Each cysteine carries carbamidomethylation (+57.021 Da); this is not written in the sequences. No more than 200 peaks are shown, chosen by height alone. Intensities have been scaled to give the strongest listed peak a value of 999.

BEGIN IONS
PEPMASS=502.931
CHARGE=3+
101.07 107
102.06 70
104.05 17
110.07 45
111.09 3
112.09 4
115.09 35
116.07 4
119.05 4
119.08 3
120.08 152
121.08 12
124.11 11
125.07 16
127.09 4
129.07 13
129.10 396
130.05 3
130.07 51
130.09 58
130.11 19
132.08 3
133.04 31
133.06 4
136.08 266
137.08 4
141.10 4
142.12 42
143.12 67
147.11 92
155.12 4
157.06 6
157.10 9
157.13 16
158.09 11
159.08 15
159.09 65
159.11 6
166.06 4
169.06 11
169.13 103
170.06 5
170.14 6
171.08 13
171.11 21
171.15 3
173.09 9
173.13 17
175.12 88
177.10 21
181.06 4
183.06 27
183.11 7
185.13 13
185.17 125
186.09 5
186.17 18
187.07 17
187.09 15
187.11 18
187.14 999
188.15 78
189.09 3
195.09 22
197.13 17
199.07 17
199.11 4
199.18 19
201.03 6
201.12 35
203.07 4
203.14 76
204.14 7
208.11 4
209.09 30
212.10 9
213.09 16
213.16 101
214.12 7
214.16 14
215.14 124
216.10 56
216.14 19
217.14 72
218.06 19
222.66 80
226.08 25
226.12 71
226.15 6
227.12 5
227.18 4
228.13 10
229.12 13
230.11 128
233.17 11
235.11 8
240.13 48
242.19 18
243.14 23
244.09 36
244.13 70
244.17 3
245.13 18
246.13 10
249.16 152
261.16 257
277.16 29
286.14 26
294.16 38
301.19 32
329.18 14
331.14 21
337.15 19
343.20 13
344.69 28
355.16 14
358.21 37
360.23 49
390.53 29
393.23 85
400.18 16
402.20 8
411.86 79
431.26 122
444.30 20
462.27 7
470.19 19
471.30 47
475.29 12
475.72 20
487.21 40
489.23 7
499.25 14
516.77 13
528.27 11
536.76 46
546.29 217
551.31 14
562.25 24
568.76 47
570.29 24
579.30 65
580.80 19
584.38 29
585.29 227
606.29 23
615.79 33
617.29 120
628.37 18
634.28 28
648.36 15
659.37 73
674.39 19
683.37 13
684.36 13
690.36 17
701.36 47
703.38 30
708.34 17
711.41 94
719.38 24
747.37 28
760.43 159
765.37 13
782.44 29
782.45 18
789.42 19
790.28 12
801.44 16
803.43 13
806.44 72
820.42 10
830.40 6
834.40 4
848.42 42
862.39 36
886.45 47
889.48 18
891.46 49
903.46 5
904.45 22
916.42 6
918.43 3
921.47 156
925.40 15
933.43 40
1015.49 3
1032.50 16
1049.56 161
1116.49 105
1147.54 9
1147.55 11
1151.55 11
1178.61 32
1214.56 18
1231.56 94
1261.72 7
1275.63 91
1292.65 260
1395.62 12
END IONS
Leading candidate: TINEKDFLDAVNK
Reliability: 0.99
PTMs: none
Elemental formula: C66H107N17O23
Theoretical neutral mass: 1505.7726 Da
Bond coverage: 12 of 12
Species: Trypanosoma brucei
Measured neutral mass: 1505.771 Da
Order not fixed by the main ion series: none
Labelled peaks: 102.06 imm(E), 120.08 imm(F), 121.08 imm(F) iso1, 129.10 y1-H2O, 130.09 y1-NH3, 143.12 int. AV-CO, 147.11 y1, 159.08 int. DA-CO, 171.11 int. AV, 187.07 int. DA, 187.14 a2, 188.15 a2 iso1, 197.13 b2-H2O, 201.12 int. LD-CO, 214.12 int. VN, 215.14 b2, 216.10 int. NE-CO, 216.14 b2 iso1, 226.08 int. NE-H2O, 228.13 int. IN, 229.12 int. LD, 244.09 int. NE, 244.13 y2-NH3, 245.13 y2-NH3 iso1, 261.16 y2, 286.14 int. DAV, 301.19 a3, 329.18 b3, 343.20 y3-NH3, 360.23 y3, 400.18 int. DAVN, 431.26 y4, 487.21 int. NEKD, 516.77 y9-NH3^2, 546.29 y5, 580.80 y10-H2O^2, 659.37 y6, 703.38 y12^2, 789.42 y7-NH3, 806.44 y7, 820.42 a7, 830.40 b7-H2O, 848.42 b7, 903.46 y8-H2O, 904.45 y8-NH3, 921.47 y8, 1049.56 y9, 1178.61 y10, 1275.63 y11-NH3, 1292.65 y11

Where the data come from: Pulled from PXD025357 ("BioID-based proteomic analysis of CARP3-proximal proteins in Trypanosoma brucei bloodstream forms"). Derived from Trypanosoma brucei. Sample details: material: cells; time: bloodstream form. For digestion, trypsin was used. The measurements were made on Q Exactive. The peak lists were processed by MaxQuant, which moves fragments of known charge to their 1+ m/z.